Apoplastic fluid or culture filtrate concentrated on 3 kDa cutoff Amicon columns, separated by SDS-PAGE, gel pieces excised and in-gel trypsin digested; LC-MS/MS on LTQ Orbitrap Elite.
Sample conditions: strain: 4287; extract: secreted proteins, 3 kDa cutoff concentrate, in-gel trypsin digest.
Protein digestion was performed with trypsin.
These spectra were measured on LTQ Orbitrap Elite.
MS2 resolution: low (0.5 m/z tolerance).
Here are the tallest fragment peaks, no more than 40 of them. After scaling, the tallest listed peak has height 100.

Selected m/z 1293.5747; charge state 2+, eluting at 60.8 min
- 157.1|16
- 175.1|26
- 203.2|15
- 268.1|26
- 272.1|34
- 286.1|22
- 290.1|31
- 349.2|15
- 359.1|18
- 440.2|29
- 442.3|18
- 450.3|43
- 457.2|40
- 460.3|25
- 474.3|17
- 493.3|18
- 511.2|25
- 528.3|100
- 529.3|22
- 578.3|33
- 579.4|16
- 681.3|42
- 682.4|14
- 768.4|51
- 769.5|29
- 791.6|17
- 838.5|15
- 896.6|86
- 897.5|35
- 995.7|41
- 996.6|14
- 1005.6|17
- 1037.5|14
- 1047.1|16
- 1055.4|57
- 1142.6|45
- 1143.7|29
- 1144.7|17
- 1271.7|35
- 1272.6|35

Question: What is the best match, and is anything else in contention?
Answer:
- SSDSTPSTGNAPNVEFVQSCGATSSR [99%]

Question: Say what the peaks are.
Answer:
b2-H2O: 157.1
b2 or y1: 175.1
b3-H2O: 272.1
b3: 290.1
y3: 349.2
b4-H2O: 359.1
y4: 450.3
b5-H2O: 460.3
y6: 578.3
y6 13C: 579.4
y7: 681.3
y7 13C: 682.4
y8: 768.4
y8 13C: 769.5
y15²⁺: 791.6
y9: 896.6
y9 13C: 897.5
y10: 995.7
y10 13C: 996.6
b11: 1005.6
y21²⁺: 1055.4
y11: 1142.6
y11 13C: 1143.7
y12: 1271.7
y12 13C: 1272.6